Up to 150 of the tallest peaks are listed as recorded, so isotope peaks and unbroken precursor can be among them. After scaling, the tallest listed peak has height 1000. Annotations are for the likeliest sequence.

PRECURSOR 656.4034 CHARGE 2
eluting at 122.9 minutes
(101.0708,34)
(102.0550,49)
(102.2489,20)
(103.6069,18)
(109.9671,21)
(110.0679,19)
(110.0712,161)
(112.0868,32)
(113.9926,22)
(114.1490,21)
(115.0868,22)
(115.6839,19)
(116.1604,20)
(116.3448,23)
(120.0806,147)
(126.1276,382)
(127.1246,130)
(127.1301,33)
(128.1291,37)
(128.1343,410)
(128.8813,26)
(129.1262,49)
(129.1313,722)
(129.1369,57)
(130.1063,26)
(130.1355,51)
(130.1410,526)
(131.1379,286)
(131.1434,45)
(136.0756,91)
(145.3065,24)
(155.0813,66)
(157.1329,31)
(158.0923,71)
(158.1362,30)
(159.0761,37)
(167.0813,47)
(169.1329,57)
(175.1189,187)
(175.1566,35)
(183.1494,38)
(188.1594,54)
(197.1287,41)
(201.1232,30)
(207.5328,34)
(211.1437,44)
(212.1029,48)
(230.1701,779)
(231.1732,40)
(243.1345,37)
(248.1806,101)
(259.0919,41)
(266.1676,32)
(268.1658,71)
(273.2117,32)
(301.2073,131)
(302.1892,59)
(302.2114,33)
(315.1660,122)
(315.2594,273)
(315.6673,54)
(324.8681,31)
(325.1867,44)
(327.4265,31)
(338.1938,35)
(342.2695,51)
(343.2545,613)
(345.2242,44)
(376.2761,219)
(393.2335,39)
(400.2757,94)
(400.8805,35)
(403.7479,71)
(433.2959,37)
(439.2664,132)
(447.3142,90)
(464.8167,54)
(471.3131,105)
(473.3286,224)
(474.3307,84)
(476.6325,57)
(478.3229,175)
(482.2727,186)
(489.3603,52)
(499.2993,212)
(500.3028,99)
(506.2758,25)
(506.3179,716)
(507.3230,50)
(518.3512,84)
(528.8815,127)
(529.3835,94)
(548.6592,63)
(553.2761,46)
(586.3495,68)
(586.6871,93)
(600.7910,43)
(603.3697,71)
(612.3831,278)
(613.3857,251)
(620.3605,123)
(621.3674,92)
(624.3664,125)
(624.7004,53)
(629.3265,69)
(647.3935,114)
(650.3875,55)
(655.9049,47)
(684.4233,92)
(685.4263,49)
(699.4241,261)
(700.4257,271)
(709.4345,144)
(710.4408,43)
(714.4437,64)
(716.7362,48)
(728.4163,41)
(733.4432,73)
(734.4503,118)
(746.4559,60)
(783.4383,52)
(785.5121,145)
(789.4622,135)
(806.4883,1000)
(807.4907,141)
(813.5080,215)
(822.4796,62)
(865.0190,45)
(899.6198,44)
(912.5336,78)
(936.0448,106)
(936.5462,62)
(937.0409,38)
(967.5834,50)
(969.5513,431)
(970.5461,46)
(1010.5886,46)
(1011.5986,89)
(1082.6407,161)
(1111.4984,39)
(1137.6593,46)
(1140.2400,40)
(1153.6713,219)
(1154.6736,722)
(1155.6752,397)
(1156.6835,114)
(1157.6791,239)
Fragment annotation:
mz,ion
175.1189,y(1)
345.2242,y(3)
499.2993,y(5)
612.3831,y(6)
709.4345,y(7)
806.4883,y(8)
403.7479,y(8)^2
969.5513,y(9)
343.2545,b(1)
506.3179,b(2)
603.3697,b(3)
700.4257,b(4)
813.5080,b(5)
967.5834,b(7)
158.0923,y(1)-17
482.2727,y(5)-17
789.4622,y(8)-17
315.2594,a(1)
478.3229,a(2)
785.5121,a(5)
647.3935,precursor-18^2
155.0813,internal-PG
183.1494,internal-PI-28
211.1437,internal-PI
268.1658,internal-IPG
325.1867,internal-PGIG
112.0868,imm(R-17)
136.0756,imm(Y)
230.1701,whole tag
126.1276,reporter
127.1246,reporter
127.1301,reporter
128.1291,reporter
128.1343,reporter
129.1262,reporter
129.1313,reporter
129.1369,reporter
130.1355,reporter
130.1410,reporter
131.1379,reporter
131.1434,reporter
231.1732,whole tag+i
500.3028,y(5)+i
507.3230,b(2)+i
710.4408,y(7)+i
807.4907,y(8)+i
970.5461,y(9)+i
Rank 1: (tmt)-LYPPIPGIGR
Match confidence: confident
Mods: a TMT 6/10/11-plex tag on the N-terminus | Bond coverage: 7 of 9 | Residues the ladder does not order: P6-G7, I8-G9

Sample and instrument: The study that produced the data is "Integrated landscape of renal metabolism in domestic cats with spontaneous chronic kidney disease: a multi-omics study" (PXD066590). This sample is of Felis catus origin. Sample conditions: material: kidney medulla. Proteins were digested with trypsin. Note that the instrument was Orbitrap Fusion Lumos.